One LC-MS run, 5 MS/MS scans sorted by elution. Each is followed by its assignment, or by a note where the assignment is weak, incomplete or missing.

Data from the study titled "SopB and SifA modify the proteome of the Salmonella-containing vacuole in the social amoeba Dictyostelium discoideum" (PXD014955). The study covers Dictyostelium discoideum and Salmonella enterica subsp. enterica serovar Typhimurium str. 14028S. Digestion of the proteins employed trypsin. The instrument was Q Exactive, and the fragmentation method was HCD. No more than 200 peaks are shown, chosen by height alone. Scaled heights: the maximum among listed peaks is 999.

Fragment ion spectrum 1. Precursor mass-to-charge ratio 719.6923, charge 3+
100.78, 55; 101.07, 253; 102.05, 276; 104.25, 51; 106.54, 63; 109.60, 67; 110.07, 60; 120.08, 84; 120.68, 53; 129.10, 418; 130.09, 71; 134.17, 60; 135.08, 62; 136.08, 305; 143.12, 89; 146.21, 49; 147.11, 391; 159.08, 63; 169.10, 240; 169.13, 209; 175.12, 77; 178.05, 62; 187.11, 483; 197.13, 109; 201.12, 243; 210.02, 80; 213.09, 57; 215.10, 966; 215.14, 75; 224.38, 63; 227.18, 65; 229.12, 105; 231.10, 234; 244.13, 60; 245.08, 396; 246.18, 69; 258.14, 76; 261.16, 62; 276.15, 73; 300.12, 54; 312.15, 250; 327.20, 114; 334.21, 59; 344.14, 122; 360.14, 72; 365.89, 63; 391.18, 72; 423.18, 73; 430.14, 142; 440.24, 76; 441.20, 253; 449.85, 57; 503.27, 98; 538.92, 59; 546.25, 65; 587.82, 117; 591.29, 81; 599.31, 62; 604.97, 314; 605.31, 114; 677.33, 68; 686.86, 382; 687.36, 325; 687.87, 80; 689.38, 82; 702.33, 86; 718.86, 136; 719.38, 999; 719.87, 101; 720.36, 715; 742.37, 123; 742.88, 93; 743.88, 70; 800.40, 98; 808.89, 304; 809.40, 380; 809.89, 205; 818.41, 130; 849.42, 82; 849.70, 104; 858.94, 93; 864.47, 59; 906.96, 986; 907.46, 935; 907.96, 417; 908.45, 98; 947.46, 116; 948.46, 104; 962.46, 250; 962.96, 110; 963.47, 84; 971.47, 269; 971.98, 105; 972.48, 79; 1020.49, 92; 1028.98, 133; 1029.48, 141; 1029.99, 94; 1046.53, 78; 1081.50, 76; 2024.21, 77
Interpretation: VDEPVDEPTKVEESVEQVK picked at isotope +1 (99%)
Interpreted peaks: 147.11 = y1, 246.18 = y2, 503.27 = y4, 689.38 = y6, 818.41 = y7, 947.46 = y8, 1046.53 = y9, 587.82 = y10++, 686.86 = y12++, 808.89 = y14++, 906.96 = y16++, 604.97 = y16+++, 971.47 = y17++, 1028.98 = y18++, 215.10 = b2, 344.14 = b3, 441.20 = b4, 129.10 = y1-H2O, 130.09 = y1-NH3, 800.40 = y7-H2O, 742.37 = y13-H2O++, 742.88 = y13-NH3++, 849.42 = y15-H2O++, 962.46 = y17-H2O++, 1020.49 = y18-NH3++, 423.18 = b4-H2O, 187.11 = a2, 169.13 = PV-CO internal, 197.13 = PV internal, 201.12 = VE-CO internal, 229.12 = VE internal, 245.08 = DE internal, 312.15 = PVD internal, 327.20 = PTK internal, 101.07 = imm. Q, 102.05 = imm. E, 605.31 = y16+++ M+1, 687.36 = y12++ M+1, 809.40 = y14++ M+1, 809.89 = y14++ M+2, 907.46 = y16++ M+1, 907.96 = y16++ M+2, 948.46 = y8 M+1, 962.96 = y17-H2O++ M+1, 963.47 = y17-H2O++ M+2, 1029.48 = y18++ M+1, 1029.99 = y18++ M+2

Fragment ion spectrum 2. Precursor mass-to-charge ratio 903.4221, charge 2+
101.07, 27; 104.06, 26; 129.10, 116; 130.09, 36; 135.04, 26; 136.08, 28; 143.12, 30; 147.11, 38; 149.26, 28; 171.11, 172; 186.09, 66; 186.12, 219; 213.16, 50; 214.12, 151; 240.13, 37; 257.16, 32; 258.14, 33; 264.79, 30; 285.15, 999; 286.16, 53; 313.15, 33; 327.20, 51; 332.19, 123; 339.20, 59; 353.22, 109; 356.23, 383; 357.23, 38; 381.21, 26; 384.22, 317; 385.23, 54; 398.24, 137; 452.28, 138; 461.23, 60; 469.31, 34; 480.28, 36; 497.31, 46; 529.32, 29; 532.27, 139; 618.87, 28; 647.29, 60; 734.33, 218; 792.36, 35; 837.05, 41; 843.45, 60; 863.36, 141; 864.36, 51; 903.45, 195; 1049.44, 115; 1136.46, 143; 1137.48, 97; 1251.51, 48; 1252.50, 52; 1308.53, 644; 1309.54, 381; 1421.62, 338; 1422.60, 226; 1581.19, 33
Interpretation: VANVLGDSWESDAEGQK picked at isotope +1 (99%)
Interpreted peaks: 147.11 = y1, 332.19 = y3, 461.23 = y4, 532.27 = y5, 647.29 = y6, 734.33 = y7, 863.36 = y8, 1049.44 = y9, 1136.46 = y10, 1251.51 = y11, 1308.53 = y12, 1421.62 = y13, 171.11 = b2, 285.15 = b3, 384.22 = b4, 497.31 = b5, 129.10 = y1-H2O, 130.09 = y1-NH3, 258.14 = y2-NH3, 480.28 = b5-NH3, 143.12 = a2, 257.16 = a3, 356.23 = a4, 469.31 = a5, 186.09 = AN internal, 186.12 = NV-CO internal, 213.16 = VL internal, 214.12 = NV internal, 327.20 = NVL internal, 398.24 = ANVL internal, 101.07 = imm. Q, 286.16 = b3 M+1, 357.23 = a4 M+1, 385.23 = b4 M+1, 864.36 = y8 M+1, 1252.50 = y11 M+1, 1309.54 = y12 M+1

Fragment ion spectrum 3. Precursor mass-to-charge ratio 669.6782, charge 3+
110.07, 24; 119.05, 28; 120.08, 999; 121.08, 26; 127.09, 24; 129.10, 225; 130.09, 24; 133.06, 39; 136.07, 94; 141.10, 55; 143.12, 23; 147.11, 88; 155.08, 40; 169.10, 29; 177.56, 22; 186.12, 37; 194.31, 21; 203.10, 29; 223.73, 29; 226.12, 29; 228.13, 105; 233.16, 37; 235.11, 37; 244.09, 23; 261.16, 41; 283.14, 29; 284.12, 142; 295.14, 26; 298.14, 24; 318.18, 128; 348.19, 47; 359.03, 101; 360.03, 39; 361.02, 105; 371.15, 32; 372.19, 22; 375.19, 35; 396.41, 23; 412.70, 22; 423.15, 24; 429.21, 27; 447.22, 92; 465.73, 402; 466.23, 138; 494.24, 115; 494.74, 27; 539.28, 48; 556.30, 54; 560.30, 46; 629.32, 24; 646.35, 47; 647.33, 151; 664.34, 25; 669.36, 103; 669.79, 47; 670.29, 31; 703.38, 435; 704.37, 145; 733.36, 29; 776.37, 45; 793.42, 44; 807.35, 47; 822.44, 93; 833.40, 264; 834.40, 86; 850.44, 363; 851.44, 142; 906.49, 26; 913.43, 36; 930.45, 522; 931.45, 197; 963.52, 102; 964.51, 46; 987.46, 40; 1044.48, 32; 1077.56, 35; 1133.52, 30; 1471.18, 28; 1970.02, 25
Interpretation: (cam)-KGELAFFLNPGESLEGNK (55%) / KGE(cam)LAFFLNPGESLEGNK (15%) / K(cam)GELAFFLNPGESLEGNK (5%)
Interpreted peaks for the leading candidate: 147.11 = y1, 261.16 = y2, 318.18 = y3, 447.22 = y4, 560.30 = y5, 647.33 = y6, 776.37 = y7, 833.40 = y8, 930.45 = y9, 465.73 = y9++, 1044.48 = y10, 186.12 = b1, 372.19 = b3, 556.30 = b5, 703.38 = b6, 850.44 = b7, 963.52 = b8, 1077.56 = b9, 539.28 = b9++, 129.10 = y1-H2O, 130.09 = y1-NH3, 429.21 = y4-H2O, 629.32 = y6-H2O, 913.43 = y9-NH3, 226.12 = b2-NH3, 822.44 = a7, 127.09 = PG-CO internal, 155.08 = PG internal, 228.13 = LN internal, 284.12 = PGE internal, 295.14 = FF internal, 371.15 = PGES internal, 120.08 = imm. F, 121.08 = imm. F M+1, 466.23 = y9++ M+1, 834.40 = y8 M+1, 851.44 = b7 M+1, 931.45 = y9 M+1, 964.51 = b8 M+1

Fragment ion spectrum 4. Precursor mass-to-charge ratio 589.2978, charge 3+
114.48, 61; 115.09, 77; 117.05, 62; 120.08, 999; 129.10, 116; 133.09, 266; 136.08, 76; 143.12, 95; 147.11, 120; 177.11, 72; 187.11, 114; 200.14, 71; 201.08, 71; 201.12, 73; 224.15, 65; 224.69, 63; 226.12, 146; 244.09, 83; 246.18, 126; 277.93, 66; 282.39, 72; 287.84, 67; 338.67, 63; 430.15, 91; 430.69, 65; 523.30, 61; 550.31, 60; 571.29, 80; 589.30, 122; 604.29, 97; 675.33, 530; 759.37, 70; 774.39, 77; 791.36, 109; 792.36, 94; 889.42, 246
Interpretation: LSPQGFFVDVAENDVK picked at isotope +1 (90%)
Interpreted peaks: 147.11 = y1, 246.18 = y2, 604.29 = y5, 675.33 = y6, 889.42 = y8, 201.12 = b2, 129.10 = y1-H2O, 201.08 = AE internal, 226.12 = PQ internal, 244.09 = EN internal, 430.15 = AEND internal, 120.08 = imm. F

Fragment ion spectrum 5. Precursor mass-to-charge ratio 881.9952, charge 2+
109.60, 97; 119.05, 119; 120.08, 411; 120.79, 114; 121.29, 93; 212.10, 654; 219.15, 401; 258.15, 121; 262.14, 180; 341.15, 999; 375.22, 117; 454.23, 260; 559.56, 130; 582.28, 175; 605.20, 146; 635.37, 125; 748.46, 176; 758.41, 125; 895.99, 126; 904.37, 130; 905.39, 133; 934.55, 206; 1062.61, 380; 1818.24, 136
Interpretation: FVPNEIQSVIIFLDK picked at isotope +1 (99%)
Interpreted peaks: 262.14 = y2, 375.22 = y3, 635.37 = y5, 748.46 = y6, 934.55 = y8, 1062.61 = y9, 758.41 = y13++, 219.15 = a2, 341.15 = PNE internal, 454.23 = PNEI internal, 582.28 = PNEIQ internal, 120.08 = imm. F